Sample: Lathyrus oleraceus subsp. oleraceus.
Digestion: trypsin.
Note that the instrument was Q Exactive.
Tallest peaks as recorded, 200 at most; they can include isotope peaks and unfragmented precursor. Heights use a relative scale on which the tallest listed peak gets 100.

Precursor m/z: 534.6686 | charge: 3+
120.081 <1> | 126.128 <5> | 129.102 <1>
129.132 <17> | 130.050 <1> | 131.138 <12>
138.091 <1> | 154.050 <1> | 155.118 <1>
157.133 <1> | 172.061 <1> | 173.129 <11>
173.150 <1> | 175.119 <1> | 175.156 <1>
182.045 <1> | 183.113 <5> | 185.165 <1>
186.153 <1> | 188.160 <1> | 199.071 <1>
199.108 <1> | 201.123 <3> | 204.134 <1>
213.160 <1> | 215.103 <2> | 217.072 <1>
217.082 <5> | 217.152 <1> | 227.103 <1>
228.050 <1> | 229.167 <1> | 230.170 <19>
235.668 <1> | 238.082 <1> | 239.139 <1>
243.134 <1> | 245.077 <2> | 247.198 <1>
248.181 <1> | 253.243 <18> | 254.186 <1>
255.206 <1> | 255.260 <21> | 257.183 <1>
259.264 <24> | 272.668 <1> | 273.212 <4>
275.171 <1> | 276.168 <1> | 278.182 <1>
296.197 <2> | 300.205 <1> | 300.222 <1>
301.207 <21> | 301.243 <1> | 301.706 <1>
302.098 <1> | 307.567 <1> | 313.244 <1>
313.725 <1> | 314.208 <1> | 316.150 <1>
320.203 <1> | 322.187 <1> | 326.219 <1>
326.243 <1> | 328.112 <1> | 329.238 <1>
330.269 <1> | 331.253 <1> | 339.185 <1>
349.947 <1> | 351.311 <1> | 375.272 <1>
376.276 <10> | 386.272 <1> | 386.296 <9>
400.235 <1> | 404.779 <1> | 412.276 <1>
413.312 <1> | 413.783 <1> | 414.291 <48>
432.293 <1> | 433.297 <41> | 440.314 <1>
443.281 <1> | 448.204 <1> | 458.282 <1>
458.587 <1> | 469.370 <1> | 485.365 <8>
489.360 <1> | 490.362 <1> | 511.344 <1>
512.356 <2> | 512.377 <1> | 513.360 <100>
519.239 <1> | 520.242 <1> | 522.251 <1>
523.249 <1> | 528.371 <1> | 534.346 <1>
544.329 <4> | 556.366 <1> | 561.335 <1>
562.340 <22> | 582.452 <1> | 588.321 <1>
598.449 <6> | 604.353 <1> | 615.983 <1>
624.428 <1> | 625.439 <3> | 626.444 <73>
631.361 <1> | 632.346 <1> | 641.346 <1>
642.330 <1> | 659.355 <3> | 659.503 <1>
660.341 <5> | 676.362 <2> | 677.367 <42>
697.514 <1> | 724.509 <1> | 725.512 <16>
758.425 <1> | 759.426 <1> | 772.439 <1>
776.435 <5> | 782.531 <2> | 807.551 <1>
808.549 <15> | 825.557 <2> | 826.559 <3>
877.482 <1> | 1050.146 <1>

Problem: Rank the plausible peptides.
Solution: [TMT6plex]-AIVIVTVN[Deamidated]EGK[TMT6plex]
Est. probability: 0.99

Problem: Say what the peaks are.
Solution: reporter ion = 126.13 | reporter ion = 129.13 | reporter ion = 131.14 | int. VT-CO = 173.13 | int. VT-H2O = 183.11 | int. IV-CO = 185.17 | int. VT = 201.12 | int. IV = 213.16 | int. VN[Deamidated] = 215.10 | int. N[Deamidated]E-CO = 217.08 | y2++ = 217.15 | cleaved tag = 230.17 | int. N[Deamidated]E = 245.08 | y3-H2O++ = 272.67 | a1 = 273.21 | int. IVT-H2O = 296.20 | b1 = 301.21 | int. N[Deamidated]EG = 302.10 | int. IVT = 314.21 | int. TVN[Deamidated] = 316.15 | int. IVI = 326.24 | y4++ = 339.19 | y1 = 376.28 | a2 = 386.30 | b2 = 414.29 | y2 = 433.30 | a3 = 485.37 | b3 = 513.36 | y3-H2O = 544.33 | y3 = 562.34 | a4 = 598.45 | b4 = 626.44 | y4-H2O = 659.36 | y4-NH3 = 660.34 | y4 = 677.37 | a5 = 697.51 | b5 = 725.51 | y5-H2O = 758.43 | y5-H2O iso1 = 759.43 | y5 = 776.44 | b6-H2O = 808.55 | b6 = 826.56 | y6 = 877.48